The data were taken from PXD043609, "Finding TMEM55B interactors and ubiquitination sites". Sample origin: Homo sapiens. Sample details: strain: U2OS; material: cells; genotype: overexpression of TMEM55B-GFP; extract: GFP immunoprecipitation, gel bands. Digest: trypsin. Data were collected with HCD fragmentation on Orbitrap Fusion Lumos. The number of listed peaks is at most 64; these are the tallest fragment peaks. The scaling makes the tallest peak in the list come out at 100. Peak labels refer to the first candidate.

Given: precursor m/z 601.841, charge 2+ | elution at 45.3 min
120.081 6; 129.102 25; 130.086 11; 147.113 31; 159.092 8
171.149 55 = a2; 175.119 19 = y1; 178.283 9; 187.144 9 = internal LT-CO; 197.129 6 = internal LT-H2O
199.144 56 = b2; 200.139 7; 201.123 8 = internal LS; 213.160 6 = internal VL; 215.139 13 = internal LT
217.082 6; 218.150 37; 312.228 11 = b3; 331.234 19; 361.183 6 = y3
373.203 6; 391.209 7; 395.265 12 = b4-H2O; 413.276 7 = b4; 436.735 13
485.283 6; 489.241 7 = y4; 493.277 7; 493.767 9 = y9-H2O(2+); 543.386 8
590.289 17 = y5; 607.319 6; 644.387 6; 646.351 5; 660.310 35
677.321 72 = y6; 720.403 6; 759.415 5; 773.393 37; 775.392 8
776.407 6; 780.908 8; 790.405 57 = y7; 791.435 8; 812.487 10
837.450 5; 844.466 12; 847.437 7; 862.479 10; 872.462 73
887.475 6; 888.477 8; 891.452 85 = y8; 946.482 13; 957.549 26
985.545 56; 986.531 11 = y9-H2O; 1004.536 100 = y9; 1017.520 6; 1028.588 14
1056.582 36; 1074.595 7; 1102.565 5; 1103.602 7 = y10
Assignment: VVLTLSTQADR (high, 99%)
Monoisotopic mass: 1201.6667 Da
Matched intensity: 48%
Bonds covered: 9 of 10
Protein: Brefeldin A-inhibited guanine nucleotide-exchange protein 3 (ARFGEF3, Q5TH69)
Location: 1113-1123
Order not shown by the fragments: A9-D10